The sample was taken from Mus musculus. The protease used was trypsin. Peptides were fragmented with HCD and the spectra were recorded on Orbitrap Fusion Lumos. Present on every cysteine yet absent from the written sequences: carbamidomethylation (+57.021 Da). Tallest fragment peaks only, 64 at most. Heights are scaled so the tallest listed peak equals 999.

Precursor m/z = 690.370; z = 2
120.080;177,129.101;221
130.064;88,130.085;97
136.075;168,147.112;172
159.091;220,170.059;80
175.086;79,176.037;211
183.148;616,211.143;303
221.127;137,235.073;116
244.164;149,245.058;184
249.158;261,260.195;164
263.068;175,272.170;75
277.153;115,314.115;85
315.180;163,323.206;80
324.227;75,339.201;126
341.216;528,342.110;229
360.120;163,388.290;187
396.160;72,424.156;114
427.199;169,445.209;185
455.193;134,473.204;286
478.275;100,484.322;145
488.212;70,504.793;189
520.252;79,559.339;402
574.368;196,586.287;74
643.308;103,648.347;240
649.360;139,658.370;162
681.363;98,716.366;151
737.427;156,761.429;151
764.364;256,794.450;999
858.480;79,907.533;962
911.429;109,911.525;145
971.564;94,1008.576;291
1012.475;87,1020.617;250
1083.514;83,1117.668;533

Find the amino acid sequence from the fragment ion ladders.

Precursor neutral mass is 1378.725 Da (m/z 690.370, charge state 2+).

y series (read from the C-terminus; start 19.018, water plus a proton):
y1 147.112: +128.094 = K
y2 260.195: +113.083 = L/I
y3 388.290: +128.095 = K
y4 574.368: +186.078 = W
y5 737.427: +163.059 = Y
y6 794.450: +57.023 = G
y7 907.533: +113.083 = L/I
y8 1020.617: +113.084 = L/I
y9 1117.668: +97.051 = P
Last y ion to MH+: 262.06 = tentatively D + M(+15.99), or M + M, order unknown

b ions read from the N-terminal end; the starting point is a proton (1.007):
b1 176.037: +175.030 = M(+15.99) with the terminal +27.99
b2 263.068: +87.031 = S
b3 360.120: +97.052 = P
b4 473.204: +113.084 = L/I
b5 586.287: +113.083 = L/I
b6 643.308: +57.021 = G

The peptide comes out as [Formyl]-M[Oxidation]SPILGYWKIK, calculated mass 1378.732 Da. The mass differences alone cannot distinguish L from I.

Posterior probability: 85%
Not ruled out: M[Oxidation]S[Formyl]PILGYWKIK (prob. 5%)
Peak assignments (best match):
mz,ion
147.112,y(1)
260.195,y(2)
388.290,y(3)
574.368,y(4)
737.427,y(5)
794.450,y(6)
907.533,y(7)
1020.617,y(8)
1117.668,y(9)
559.339,y(9)^2
176.037,b(1)
263.068,b(2)
360.120,b(3)
473.204,b(4)
586.287,b(5)
643.308,b(6)
129.101,y(1)-18
130.085,y(1)-17
245.058,b(2)-18
342.110,b(3)-18
455.193,b(4)-18
235.073,a(2)
445.209,a(4)
658.370,prec-64^2
681.363,prec-18^2
183.148,int(PI-28)
211.143,int(PI)
315.180,int(WK)
324.227,int(PIL)
520.252,int(LGYW)
136.075,immonium Y
159.091,immonium W